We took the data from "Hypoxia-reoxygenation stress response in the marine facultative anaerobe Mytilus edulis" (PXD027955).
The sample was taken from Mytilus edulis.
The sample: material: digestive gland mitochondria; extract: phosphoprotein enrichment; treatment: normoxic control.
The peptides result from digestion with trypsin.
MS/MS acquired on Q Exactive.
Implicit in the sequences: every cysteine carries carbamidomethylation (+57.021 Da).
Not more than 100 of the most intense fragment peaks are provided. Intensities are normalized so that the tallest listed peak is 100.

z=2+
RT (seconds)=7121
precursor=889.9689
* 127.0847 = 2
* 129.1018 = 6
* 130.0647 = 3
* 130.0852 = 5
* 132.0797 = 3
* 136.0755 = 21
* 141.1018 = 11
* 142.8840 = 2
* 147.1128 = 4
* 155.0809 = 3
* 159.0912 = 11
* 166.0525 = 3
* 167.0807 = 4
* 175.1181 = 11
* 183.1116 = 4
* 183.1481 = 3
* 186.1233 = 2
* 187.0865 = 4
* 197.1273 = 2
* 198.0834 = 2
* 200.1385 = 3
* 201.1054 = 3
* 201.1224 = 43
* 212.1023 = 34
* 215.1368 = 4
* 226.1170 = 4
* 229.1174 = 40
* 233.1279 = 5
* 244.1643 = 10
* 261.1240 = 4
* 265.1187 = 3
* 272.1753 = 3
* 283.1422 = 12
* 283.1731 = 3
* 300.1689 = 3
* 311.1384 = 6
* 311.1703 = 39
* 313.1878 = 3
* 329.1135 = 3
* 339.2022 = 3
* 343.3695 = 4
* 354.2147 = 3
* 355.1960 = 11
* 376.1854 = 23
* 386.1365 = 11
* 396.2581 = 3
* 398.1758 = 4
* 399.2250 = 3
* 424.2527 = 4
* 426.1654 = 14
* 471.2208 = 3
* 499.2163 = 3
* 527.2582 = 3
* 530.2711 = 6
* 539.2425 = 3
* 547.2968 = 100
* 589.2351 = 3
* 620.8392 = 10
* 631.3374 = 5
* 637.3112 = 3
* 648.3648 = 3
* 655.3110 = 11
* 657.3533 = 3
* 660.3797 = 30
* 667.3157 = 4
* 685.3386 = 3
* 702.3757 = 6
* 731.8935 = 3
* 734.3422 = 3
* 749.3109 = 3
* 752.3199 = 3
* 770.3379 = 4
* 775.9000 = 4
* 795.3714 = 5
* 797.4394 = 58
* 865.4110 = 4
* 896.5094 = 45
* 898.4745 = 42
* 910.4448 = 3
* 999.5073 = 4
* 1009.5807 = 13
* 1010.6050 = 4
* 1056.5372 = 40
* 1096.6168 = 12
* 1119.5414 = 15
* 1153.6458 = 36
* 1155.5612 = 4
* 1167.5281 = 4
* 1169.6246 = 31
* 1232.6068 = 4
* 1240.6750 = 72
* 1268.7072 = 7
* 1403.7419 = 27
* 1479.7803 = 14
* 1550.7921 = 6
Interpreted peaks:
y1 +R	175.1181
y4 +PQF	547.2968
y5 +I	660.3797
y6 +H	797.4394
y7 +V	896.5094
y8 +I	1009.5807
y9 +S	1096.6168
y10 +G	1153.6458
y11 +S	1240.6750
y11^2	620.8392
y12 +Y	1403.7419
y12^2	702.3757
y13 +F	1550.7921
y13^2	775.9000
b2 +DI	229.1174
b3 +F	376.1854
b4 +Y	539.2425
b7 +SGS	770.3379
b10 +IVH	1119.5414
b11 +I	1232.6068
y4-17	530.2711
b7-18	752.3199
b8-18	865.4110
a2	201.1224
PQ internal	226.1170
FY-28 internal	283.1422
FY internal	311.1384
IPQ internal	339.2022
imm Y	136.0755
Candidate peptides:
1. DIFYSGSIVHIPQFR: 99%
Mods: none | Molecular formula: C84H123N21O22 | Monoisotopic mass: 1777.9152 Da | Precursor mass error: +4.5 ppm | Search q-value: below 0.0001 | Protein: Major facilitator superfamily (MFS) profile domain-containing protein (MEDL_10382, A0A8S3QGH7) | Location: 301-315 | Protein's organism: Mytilus edulis | Neutral mass: 1777.923 Da | Residues whose order the peaks leave open: D1-I2, P12-F14